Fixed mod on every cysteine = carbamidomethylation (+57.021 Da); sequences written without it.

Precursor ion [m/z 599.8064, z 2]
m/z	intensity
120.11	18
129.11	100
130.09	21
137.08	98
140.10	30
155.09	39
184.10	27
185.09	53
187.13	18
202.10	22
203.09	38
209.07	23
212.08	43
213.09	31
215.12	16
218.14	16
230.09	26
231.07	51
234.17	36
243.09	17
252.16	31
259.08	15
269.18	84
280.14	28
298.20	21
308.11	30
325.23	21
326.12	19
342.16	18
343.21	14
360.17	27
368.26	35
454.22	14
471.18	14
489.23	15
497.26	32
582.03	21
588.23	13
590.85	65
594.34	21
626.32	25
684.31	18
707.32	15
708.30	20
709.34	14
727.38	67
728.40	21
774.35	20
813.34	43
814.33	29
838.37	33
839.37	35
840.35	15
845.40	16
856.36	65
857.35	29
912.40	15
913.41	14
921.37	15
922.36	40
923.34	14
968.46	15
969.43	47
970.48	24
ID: QTIETEEVNK(+8)
Posterior probability: 0.99
PTMs: a heavy SILAC label on K10
Monoisotopic mass: 1197.5968 Da
Error: +1.2 ppm
Explained intensity: 44%
Backbone bonds with an ion: 8 of 9
Source protein: Rho GTPase-activating protein 4 (ARHGAP4, P98171)
Species: Homo sapiens
Observed mass: 1197.598 Da
Peak identities: y1-18 137.08, y1 155.09, a2 202.10, b2-18 212.08, b2 230.09, y2 269.18, b3-18 325.23, b3 343.21, y3 368.26, b4-18 454.22, y4 497.26, prec-18^2 590.85, y5 626.32, b6-18 684.31, y6 727.38, y6 13C 728.40, b7-18 813.34, y7 856.36, y7 13C 857.35, b8-18 912.40, y8 969.43, y8 13C 970.48

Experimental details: Origin (species): Homo sapiens. For these measurements the instrument was Orbitrap Fusion. MS2 resolution: low (0.5 m/z tolerance).